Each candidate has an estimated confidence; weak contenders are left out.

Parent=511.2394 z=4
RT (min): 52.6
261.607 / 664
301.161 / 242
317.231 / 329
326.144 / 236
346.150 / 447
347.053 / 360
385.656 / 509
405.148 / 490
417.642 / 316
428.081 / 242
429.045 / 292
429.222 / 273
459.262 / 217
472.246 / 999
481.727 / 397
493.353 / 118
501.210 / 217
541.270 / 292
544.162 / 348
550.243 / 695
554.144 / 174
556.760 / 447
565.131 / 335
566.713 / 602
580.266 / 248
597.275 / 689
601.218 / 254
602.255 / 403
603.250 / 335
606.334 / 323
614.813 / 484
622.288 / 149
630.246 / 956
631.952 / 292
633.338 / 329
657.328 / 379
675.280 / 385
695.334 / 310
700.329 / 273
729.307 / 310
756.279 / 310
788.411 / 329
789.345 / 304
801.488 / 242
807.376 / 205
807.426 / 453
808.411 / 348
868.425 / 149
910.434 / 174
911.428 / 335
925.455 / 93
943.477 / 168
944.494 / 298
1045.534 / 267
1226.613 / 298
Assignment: DRNDEVSPWHEAFVNAR
Confidence: fairly confident
Mass error: -5.7 ppm | Source protein: Phosphoribosylformylglycinamidine synthase (purL, A0A1J7BM76) | Taxon: Flavobacterium johnsoniae | Order not shown by the fragments: D1-D4, P8-W9, H10-A12, V14-R17
Fragment assignments:
- 472.246: y8(2+)
- 630.246: b5
- 550.243: b9(2+)
- 556.760: y9-NH3(2+)
- 602.255: a5
- 657.328: y11(2+)
- 788.411: y7-H2O
- 606.334: y5
- 729.307: b6
- 1226.613: y10
- 459.262: y4
- 501.210: b4
- 943.477: y8
- 925.455: y8-H2O

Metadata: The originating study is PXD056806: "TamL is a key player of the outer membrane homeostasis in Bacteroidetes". Organism: Flavobacterium johnsoniae. Conditions of this sample: medium: CYE medium. Protease: trypsin. Mass spectrometer used: timsTOF Pro.